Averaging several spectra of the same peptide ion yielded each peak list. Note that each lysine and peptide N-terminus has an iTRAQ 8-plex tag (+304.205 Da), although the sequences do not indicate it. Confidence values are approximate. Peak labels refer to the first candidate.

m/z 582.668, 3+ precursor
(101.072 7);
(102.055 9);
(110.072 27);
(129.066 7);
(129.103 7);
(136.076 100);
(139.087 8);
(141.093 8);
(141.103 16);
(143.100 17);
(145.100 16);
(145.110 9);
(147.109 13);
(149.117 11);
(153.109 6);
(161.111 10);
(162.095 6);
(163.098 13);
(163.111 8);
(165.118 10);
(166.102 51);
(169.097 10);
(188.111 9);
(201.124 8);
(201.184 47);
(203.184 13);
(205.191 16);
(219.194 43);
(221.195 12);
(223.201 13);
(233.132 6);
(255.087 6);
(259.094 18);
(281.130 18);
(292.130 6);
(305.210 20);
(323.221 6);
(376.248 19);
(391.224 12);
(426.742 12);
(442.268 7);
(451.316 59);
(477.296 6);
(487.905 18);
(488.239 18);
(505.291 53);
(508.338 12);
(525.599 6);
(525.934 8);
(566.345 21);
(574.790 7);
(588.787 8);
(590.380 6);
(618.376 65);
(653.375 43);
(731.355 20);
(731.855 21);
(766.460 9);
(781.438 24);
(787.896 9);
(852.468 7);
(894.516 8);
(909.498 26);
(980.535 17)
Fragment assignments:
101.072 → int AG-CO
102.055 → immonium E
129.066 → int AG
136.076 → immonium Y
201.124 → int LS
292.130 → int YAG
305.210 → whole tag
376.248 → b1
451.316 → y1
477.296 → a2
505.291 → b2
566.345 → y2
590.380 → a3
618.376 → b3
653.375 → y3
766.460 → y4
781.438 → b4
852.468 → b5
894.516 → y6
909.498 → b6
980.535 → b7
Putative IDs:
1. AEIYAGALSDK | 99%
Mods: only the fixed ones; Formula: C64[13C]14H128N18[15N]2O24; Protein: Membrane-bound lytic murein transglycosylase A (mltA, P0A935); Position in protein: 154-164; Organism: Escherichia coli

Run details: Taxon: Escherichia coli. Precursor fragmentation: HCD.